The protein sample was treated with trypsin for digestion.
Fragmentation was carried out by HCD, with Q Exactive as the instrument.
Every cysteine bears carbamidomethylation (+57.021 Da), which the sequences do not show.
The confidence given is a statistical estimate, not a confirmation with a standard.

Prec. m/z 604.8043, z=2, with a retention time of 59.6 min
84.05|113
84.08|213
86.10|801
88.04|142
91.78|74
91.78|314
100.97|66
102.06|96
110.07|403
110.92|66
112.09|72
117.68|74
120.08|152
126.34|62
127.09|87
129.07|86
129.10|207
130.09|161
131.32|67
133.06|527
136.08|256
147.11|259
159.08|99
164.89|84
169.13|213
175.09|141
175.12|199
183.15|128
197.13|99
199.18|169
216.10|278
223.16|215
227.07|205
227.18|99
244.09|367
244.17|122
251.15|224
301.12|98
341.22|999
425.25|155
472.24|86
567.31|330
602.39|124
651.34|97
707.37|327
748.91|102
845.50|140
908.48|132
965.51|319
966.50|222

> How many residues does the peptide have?
11 residues.

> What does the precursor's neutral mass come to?
A neutral mass of 1207.594 Da follows from (m/z − 1.00728) × 2.

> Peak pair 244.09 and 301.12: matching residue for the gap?
The interval measures 57.03 and matches glycine (G), residue mass 57.02.

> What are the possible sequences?
DQGPMLPEPPK
Conf.: almost certain

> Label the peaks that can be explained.
84.05 is imm(E-H2O) | 84.08 is imm(K-NH3) | 86.10 is imm(L/I) | 88.04 is a1 | 102.06 is imm(E) | 129.10 is y1-H2O | 130.09 is y1-NH3 | 147.11 is y1 | 216.10 is a2 | 227.07 is b2-NH3 | 244.09 is b2 | 244.17 is y2 | 301.12 is b3 | 341.22 is y3 | 567.31 is y5 | 908.48 is y8 | 965.51 is y9

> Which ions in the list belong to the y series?
y1, y2, y3, y5, y8 and y9.

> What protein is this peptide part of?
Microtubule-associated protein 6 (Map6, Q7TSJ2), residues 819 to 829.

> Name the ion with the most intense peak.
m/z 341.22 is due to y3, that is, the last 3 residues (PPK), charge 1+.